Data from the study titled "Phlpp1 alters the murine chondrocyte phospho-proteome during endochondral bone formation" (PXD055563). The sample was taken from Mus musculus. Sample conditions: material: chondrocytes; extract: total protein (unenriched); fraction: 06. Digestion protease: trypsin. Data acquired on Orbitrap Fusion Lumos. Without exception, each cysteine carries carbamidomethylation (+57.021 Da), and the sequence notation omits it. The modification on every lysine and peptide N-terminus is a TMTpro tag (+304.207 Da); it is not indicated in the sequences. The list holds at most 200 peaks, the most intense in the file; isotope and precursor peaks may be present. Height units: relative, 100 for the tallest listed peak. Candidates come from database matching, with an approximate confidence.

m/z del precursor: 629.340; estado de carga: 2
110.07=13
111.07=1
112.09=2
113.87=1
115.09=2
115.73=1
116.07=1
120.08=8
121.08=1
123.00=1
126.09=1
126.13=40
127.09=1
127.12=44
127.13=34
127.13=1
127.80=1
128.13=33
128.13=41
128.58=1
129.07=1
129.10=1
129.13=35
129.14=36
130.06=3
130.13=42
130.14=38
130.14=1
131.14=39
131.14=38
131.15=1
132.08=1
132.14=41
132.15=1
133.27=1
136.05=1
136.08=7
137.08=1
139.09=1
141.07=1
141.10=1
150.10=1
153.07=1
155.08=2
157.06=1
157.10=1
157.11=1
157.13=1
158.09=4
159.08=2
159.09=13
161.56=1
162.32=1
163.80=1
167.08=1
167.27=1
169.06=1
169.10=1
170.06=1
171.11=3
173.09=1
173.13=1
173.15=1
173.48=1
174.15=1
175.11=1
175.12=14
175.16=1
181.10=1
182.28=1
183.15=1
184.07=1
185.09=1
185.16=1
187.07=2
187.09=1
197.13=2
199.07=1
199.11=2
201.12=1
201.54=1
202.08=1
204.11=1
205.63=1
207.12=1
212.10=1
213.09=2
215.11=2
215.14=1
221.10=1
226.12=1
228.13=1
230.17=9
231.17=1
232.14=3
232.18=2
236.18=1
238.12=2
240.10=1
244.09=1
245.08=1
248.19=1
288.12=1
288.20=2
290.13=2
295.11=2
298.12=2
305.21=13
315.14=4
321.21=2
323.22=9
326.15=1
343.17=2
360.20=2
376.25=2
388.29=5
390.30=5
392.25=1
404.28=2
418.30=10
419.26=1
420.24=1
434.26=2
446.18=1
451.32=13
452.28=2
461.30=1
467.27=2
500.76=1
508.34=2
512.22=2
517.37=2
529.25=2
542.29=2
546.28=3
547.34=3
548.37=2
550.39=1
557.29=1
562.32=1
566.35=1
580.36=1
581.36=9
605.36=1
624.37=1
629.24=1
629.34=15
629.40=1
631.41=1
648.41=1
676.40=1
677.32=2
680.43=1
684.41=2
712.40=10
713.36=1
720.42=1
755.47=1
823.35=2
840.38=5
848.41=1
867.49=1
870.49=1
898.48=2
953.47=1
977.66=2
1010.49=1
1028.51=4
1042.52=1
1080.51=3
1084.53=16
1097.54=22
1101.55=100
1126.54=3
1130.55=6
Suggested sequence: IYMWQGR (confidence 0.99)
Elemental formula: C52[13C]7H89N13[15N]2O13S | Monoisotopic mass: 1256.6661 Da | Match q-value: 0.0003 | Source protein: Villin-like protein (Vill, Q91YD6) | Location: 294-300 | Organism: Mus musculus | Order not fixed by the main ion series: none
Assignments: 112.09 imm R-NH3 | 126.13 reporter ion | 127.12 reporter ion | 127.13 reporter ion | 127.13 reporter ion | 128.13 reporter ion | 128.13 reporter ion | 129.13 reporter ion | 129.14 reporter ion | 130.13 reporter ion | 130.14 reporter ion | 130.14 reporter ion | 131.14 reporter ion | 131.14 reporter ion | 131.15 reporter ion | 132.14 reporter ion | 132.15 reporter ion | 136.08 imm Y | 137.08 imm Y 13C | 157.11 y1-H2O | 158.09 y1-NH3 | 159.09 imm W | 175.12 y1 | 215.11 y2-NH3 | 232.14 y2 | 305.21 whole tag | 343.17 y3-NH3 | 360.20 y3 | 390.30 a1 | 418.30 b1 | 446.18 int(MWQ) | 529.25 y4-NH3 | 546.28 y4 | 581.36 b2 | 629.34 precursor^2 | 677.32 y5 | 684.41 a3 | 712.40 b3 | 823.35 y6-NH3 | 840.38 y6 | 870.49 a4 | 898.48 b4